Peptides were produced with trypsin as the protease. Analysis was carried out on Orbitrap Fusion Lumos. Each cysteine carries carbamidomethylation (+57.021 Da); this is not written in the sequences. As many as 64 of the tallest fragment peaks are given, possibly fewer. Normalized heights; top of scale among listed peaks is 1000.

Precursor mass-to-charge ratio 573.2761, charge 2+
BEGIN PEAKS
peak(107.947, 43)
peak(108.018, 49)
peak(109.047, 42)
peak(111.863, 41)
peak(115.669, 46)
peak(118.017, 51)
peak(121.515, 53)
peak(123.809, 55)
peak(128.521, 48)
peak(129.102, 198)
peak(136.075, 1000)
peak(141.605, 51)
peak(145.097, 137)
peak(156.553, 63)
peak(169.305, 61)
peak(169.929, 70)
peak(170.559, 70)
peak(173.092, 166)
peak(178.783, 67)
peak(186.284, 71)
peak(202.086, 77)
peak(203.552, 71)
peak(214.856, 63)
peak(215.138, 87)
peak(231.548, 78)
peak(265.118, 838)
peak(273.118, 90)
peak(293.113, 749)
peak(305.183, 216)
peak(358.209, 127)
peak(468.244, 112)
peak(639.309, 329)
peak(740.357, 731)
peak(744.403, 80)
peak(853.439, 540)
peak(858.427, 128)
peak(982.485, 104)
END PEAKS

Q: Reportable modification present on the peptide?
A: No, nothing to report.

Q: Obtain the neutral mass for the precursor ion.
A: Multiplying (m/z − 1.00728) by 2 gives a neutral mass of 1144.538 Da.

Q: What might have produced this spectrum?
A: YEITGNYTGK
Confidence: 99%

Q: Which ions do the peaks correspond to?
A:
136.075 immonium Y
265.118 a2
293.113 b2
740.357 y7
853.439 y8
639.309 y6
305.183 y3
129.102 y1-H2O
468.244 y4
982.485 y9
273.118 internal TGN
215.138 internal IT